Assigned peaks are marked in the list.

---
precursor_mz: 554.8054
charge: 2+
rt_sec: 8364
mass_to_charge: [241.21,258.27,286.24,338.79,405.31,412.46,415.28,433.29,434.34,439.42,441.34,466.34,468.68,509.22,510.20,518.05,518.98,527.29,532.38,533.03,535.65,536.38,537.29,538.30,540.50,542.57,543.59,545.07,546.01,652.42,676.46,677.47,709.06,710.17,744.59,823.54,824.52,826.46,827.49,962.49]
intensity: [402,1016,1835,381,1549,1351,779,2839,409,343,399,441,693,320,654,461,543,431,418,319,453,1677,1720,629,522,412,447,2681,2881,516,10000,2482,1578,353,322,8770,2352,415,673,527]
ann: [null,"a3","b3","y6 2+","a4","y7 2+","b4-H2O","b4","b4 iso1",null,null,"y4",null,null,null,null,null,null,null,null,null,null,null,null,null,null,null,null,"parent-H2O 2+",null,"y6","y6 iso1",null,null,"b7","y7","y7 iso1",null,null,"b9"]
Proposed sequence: N[Deamidated]GIFPLTAFK (0.98)
Mods: deamidation on N1 | Precursor error: -0.2 ppm | Explained intensity: 69% | Backbone bonds with an ion: 5 of 9 | Observed mass: 1107.596 Da

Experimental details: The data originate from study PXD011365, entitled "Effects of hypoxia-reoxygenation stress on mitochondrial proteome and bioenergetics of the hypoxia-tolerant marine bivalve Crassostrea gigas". Source organism: Magallana gigas. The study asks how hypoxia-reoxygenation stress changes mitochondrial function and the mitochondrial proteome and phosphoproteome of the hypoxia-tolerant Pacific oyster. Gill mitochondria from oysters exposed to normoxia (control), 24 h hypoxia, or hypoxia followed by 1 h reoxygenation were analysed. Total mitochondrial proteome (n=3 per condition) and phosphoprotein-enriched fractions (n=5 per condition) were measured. Experimental condition: material: gill mitochondria; extract: phosphoprotein-enriched mitochondrial proteins. Enzymatic digestion was performed using trypsin. These are CID spectra. The fragment scans are low resolution (about ±0.5 m/z).